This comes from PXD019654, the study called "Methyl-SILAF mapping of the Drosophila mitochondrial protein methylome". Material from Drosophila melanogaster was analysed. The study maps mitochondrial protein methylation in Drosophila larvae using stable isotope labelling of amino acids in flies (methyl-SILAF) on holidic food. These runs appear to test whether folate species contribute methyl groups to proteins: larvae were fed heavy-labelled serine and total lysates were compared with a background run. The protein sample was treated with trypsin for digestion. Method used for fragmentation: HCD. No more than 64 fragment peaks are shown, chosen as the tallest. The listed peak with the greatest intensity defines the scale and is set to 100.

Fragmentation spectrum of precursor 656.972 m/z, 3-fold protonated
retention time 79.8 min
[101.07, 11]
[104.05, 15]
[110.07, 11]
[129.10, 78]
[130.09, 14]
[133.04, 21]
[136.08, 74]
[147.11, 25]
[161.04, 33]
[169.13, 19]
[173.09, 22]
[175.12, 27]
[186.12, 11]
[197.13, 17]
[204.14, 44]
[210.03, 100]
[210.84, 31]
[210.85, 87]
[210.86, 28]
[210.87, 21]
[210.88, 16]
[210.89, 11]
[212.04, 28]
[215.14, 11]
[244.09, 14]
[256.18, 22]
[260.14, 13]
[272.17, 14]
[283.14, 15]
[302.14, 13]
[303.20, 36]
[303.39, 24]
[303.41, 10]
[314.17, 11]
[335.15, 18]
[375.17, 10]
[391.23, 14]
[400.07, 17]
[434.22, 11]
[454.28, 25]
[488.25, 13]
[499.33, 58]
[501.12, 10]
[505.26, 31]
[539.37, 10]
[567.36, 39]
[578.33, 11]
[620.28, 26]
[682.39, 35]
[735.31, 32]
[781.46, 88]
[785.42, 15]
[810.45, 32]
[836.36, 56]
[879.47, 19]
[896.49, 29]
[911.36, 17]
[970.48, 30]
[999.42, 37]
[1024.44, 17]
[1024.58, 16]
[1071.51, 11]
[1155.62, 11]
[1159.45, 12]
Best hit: RVPTIDQC[+57.0215]YTDDAVC[+57.0215]R, probability 0.99
Modifications: carbamidomethylation on C8 and carbamidomethylation on C15
Formula: C80H129N25O29S2
Monoisotopic mass: 1967.8829 Da
Share of listed intensity explained: 33%
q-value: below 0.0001
Residues the ladder does not order: R1-V2, P3-T4
Annotated peaks:
| m/z | ion |
|---|---|
| 175.12 | y1 |
| 335.15 | y2 |
| 434.22 | y3 |
| 505.26 | y4 |
| 620.28 | y5 |
| 735.31 | y6 |
| 836.36 | y7 |
| 999.42 | y8 |
| 1159.45 | y9 |
| 256.18 | b2 |
| 454.28 | b4 |
| 567.36 | b5 |
| 682.39 | b6 |
| 810.45 | b7 |
| 970.48 | b8 |
| 302.14 | y5-NH3^2 |
| 539.37 | a5 |
| 101.07 | imm Q |
| 133.04 | imm C(cam) |
| 136.08 | imm Y |